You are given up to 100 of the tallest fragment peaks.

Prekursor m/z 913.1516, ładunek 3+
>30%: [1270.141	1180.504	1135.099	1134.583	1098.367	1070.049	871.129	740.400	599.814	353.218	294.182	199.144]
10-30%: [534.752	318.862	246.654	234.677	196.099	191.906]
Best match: unknown
Measured neutral mass: 2736.433 Da

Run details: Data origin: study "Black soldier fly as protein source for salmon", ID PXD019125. Species: Salmo salar. Sample conditions: material: skin mucus; time: 7 weeks of feeding. Digestion was done with trypsin. Which instrument and fragmentation? Q Exactive and HCD.